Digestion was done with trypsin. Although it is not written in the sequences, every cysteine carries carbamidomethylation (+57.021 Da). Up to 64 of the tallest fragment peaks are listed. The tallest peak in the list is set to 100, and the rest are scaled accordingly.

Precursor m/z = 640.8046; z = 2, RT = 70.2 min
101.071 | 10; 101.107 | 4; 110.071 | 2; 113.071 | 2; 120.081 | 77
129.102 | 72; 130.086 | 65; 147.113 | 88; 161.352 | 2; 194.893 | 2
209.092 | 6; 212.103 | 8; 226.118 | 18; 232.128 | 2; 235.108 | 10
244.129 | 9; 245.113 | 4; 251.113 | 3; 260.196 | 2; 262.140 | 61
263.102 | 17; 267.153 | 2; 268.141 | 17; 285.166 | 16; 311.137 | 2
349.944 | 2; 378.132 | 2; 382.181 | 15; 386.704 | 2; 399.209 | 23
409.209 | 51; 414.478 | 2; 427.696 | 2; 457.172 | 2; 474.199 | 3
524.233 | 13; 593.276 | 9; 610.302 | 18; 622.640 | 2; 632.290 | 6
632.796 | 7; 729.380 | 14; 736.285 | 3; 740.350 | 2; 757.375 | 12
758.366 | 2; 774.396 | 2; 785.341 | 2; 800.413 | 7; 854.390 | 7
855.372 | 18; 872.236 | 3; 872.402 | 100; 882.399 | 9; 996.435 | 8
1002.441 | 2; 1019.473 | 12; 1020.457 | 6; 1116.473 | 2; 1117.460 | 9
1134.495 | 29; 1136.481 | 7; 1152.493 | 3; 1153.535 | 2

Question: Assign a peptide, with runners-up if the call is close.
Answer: QRNPNFDFDK
Reliability: 99%
Alternative assignments: nothing close

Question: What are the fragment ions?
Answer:
- y(1), 147.113
- y(2), 262.140
- y(3), 409.209
- y(4), 524.233
- y(6), 785.341
- y(7), 882.399
- y(8), 996.435
- b(2), 285.166
- b(3), 399.209
- b(5), 610.302
- b(6), 757.375
- b(7), 872.402
- b(8), 1019.473
- b(9), 1134.495
- y(1)-H2O, 129.102
- y(1)-NH3, 130.086
- y(2)-H2O, 244.129
- y(2)-NH3, 245.113
- b(2)-H2O, 267.153
- b(2)-NH3, 268.141
- b(3)-NH3, 382.181
- b(5)-NH3, 593.276
- b(6)-NH3, 740.350
- b(7)-H2O, 854.390
- b(7)-NH3, 855.372
- b(7)-H2O^2, 427.696
- b(8)-NH3, 1002.441
- b(9)-H2O, 1116.473
- b(9)-NH3, 1117.460
- a(1), 101.071
- a(6), 729.380
- precursor-NH3^2, 632.290
- internal NP, 212.103
- internal FD-CO, 235.108
- internal FD, 263.102
- internal DFD, 378.132
- internal PNFD, 474.199
- immonium K, 101.107
- immonium F, 120.081
- precursor-NH3^2+i, 632.796

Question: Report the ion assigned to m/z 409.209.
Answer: That peak, m/z 409.209, is y(3): the last 3 residues (FDK), charge 1+.